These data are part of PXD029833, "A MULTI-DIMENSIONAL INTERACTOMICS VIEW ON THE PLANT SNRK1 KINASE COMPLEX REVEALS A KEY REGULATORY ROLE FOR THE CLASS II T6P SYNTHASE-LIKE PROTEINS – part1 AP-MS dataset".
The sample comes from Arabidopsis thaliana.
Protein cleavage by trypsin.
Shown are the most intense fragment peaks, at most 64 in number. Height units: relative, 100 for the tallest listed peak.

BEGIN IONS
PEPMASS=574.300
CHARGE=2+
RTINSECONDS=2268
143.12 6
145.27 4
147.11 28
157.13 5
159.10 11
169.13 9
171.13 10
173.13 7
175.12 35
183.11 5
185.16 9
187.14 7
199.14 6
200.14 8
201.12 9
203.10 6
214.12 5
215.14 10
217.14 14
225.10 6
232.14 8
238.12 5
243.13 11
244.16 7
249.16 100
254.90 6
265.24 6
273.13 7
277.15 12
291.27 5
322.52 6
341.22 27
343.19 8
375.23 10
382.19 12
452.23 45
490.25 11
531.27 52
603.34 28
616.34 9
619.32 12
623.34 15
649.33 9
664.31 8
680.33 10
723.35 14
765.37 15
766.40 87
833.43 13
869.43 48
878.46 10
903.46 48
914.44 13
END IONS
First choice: IMHYIDSLR
Estimated probability: 99%
Modifications: none
Chemical formula: C51H82N14O14S
Explained intensity: 34%
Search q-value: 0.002
Stretches of unproven order: I1-M2, S7-L8
Matched peaks:
  175.12 y1
  375.23 y3
  490.25 y4
  603.34 y5
  766.40 y6
  903.46 y7
  452.23 y7^2
  382.19 b3
  273.13 b4^2
  217.14 a2